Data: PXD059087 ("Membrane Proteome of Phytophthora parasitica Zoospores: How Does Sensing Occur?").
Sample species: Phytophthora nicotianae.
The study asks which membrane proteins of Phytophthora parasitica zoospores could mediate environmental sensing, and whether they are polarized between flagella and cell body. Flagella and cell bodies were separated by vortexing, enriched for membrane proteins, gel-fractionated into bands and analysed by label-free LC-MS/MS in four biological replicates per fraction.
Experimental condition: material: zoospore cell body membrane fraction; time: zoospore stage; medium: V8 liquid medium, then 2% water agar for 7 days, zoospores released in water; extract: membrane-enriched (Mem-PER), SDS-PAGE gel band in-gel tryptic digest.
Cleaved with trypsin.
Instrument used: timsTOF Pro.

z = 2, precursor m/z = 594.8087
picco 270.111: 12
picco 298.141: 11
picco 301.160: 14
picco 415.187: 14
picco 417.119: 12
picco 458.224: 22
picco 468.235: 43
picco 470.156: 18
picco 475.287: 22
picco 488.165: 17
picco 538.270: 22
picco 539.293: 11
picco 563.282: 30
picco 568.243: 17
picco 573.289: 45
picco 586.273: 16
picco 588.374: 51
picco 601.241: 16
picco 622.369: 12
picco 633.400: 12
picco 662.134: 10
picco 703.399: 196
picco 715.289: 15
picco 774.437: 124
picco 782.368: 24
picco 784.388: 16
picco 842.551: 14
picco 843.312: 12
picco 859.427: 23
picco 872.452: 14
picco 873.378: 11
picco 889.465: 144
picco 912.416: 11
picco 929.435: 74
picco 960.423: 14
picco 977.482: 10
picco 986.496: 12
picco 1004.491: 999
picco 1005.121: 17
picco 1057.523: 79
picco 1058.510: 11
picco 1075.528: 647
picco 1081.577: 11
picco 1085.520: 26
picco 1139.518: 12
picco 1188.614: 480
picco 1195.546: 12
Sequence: LAN[Deamidated]DAAVTEKR
Confidence: 90%
Chemical formula: C49H85N15O19
Calculated mass: 1187.6146 Da
Matched intensity: 80%
Cleavages seen: 5 of 10
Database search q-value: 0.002
Measured neutral mass: 1187.603 Da
Ions assigned: 703.399 is y6+; 774.437 is y7+; 889.465 is y8+; 1004.491 is y9+; 1075.528 is y10+; 538.270 is y10++; 415.187 is b4+; 872.452 is y8-NH3+; 986.496 is y9-H2O+; 1057.523 is y10-H2O+; 1058.510 is y10-NH3+; 1188.614 is precursor+